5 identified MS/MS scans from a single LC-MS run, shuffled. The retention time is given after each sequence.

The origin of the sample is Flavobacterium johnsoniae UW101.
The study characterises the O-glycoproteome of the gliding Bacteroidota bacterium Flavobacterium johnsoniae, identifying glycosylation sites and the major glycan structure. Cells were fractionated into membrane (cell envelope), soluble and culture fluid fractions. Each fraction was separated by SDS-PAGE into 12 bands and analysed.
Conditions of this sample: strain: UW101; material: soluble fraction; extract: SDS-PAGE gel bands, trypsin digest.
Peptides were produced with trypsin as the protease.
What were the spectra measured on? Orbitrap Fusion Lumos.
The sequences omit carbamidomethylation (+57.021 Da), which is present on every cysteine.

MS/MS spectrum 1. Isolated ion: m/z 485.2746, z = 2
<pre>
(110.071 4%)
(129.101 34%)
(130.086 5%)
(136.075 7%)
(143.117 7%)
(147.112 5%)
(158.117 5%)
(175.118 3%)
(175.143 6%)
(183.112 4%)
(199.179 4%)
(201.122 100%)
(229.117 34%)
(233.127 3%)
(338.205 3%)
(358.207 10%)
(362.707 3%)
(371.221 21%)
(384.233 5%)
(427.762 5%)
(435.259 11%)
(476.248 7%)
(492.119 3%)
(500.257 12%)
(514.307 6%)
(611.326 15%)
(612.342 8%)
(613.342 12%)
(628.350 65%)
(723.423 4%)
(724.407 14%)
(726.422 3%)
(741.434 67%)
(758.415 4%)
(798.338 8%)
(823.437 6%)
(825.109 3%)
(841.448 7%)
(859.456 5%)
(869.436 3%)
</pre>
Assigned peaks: 147.112 y1 +K, 358.207 y3 +PN, 514.307 y4 +R, 628.350 y5 +N, 741.434 y6 +I, 371.221 y6(2+), 427.762 y7(2+) +L, 229.117 b2 +DL, 612.342 b5 +INR, 823.437 b7 +PN, 129.101 y1-18, 130.086 y1-17, 611.326 y5-17, 724.407 y6-17, 362.707 y6-17(2+), 201.122 a2, 384.233 internal INR
Putative peptide: DLINRPNK - 0.99
RT (min): 21.2

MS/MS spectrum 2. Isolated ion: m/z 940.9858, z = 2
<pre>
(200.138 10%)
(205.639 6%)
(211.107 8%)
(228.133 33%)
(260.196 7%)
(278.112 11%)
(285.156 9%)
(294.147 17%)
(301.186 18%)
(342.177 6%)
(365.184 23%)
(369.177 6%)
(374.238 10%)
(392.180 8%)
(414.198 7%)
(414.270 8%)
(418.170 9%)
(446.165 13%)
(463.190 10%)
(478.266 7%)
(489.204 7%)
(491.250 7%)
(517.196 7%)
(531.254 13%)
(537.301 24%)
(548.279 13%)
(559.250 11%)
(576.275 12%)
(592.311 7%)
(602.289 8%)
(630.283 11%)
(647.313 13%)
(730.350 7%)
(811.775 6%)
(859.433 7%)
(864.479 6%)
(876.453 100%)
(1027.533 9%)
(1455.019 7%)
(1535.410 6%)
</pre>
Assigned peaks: 260.196 y2 +IK, 374.238 y3 +N, 537.301 y4 +Y, 864.479 y7 +DLV, 1027.533 y8 +Y, 228.133 b2 +VQ, 285.156 b3 +G, 414.198 b4 +E, 211.107 b2-17, 200.138 a2, 342.177 internal NNL, 392.180 internal LYD, 491.250 internal YDLV
Putative peptide: VQGEVNNLYDLVYNIK - 0.99
RT (min): 41.9

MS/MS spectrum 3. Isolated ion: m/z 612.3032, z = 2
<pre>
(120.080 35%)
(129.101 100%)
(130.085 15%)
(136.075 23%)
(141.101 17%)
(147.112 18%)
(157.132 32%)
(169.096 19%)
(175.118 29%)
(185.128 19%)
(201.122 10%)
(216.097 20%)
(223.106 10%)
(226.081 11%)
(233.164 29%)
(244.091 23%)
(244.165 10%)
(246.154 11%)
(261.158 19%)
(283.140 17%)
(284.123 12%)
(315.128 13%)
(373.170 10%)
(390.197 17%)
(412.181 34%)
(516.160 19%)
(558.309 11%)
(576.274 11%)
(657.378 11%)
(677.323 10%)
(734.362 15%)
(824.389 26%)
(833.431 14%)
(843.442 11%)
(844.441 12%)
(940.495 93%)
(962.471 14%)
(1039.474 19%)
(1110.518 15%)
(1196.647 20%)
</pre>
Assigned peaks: 147.112 y1 +K, 390.197 y3 +NE, 576.274 y4 +W, 677.323 y5 +T, 824.389 y6 +F, 1039.474 y8 +SQ, 1110.518 y9 +A, 185.128 b2 +IA, 129.101 y1-18, 130.085 y1-17, 373.170 y3-17, 157.132 a2, 244.165 a3, 120.080 F immonium
Putative peptide: IASQFTWNEK - 0.99
RT (min): 29.5

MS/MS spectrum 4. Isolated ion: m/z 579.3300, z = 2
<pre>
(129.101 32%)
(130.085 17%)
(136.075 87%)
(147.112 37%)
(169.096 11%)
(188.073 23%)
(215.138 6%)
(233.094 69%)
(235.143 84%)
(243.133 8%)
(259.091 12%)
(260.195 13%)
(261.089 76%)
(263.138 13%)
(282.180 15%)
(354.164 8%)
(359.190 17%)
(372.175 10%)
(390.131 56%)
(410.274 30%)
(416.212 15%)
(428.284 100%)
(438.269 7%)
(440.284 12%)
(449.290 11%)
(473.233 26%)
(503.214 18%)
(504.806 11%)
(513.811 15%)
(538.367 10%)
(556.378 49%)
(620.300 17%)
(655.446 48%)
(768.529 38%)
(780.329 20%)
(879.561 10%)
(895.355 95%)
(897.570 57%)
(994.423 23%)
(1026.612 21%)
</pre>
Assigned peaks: 147.112 y1 +K, 260.195 y2 +I, 428.284 y4 +PA, 556.378 y5 +K, 655.446 y6 +V, 768.529 y7 +L, 897.570 y8 +E, 449.290 y8(2+), 1026.612 y9 +E, 513.811 y9(2+), 261.089 b2 +ME, 390.131 b3 +E, 503.214 b4 +L, 129.101 y1-18, 130.085 y1-17, 410.274 y4-18, 879.561 y8-18, 440.284 y8-18(2+), 504.806 y9-18(2+), 233.094 a2, 169.096 internal PA, 215.138 internal EL-28, 243.133 internal EL, 259.091 internal EE, 282.180 internal PAI, 354.164 internal EEL-18, 372.175 internal EEL
Putative peptide: MEELVKPAIK - 0.99
Probably co-isolated: YVDCFGGPDK/2 at m/z 579.25, with 263.138 b2, 359.190 y3, 416.212 y4, 473.233 y5, 620.300 y6, 780.329 y7, 895.355 y8, 994.423 y9
RT (min): 25.9

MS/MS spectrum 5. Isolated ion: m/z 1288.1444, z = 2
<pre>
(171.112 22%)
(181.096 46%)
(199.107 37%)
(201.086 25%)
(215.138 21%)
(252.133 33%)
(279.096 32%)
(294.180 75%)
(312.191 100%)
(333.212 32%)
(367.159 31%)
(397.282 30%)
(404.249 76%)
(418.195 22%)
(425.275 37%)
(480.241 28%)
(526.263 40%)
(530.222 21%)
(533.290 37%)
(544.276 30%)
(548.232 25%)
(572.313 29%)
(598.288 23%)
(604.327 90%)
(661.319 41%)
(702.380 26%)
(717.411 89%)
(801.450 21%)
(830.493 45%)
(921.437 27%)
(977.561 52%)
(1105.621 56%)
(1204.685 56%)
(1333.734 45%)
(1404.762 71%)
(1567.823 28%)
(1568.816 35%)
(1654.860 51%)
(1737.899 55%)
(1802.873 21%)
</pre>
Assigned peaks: 333.212 y3 +SVK, 404.249 y4 +A, 533.290 y5 +E, 604.327 y6 +A, 717.411 y7 +L, 830.493 y8 +L, 977.561 y9 +F, 1105.621 y10 +Q, 1204.685 y11 +V, 1333.734 y12 +E, 1404.762 y13 +A, 1567.823 y14 +Y, 1654.860 y15 +S, 279.096 b2 +YD, 548.232 b5 +APT, 661.319 b6 +L, 921.437 b8 +IM[Oxidation], 1737.899 y16-64, 530.222 b5-18, 171.112 internal PT-28, 181.096 internal PT-18, 199.107 internal PT, 201.086 internal AE, 215.138 internal TL, 294.180 internal PTL-18, 312.191 internal PTL, 425.275 internal PTLI, 1568.816 y14 isotope
Putative peptide: YDAPTLIM[Oxidation]SYAEVQFLLAEASVK - 0.99
RT (min): 52.5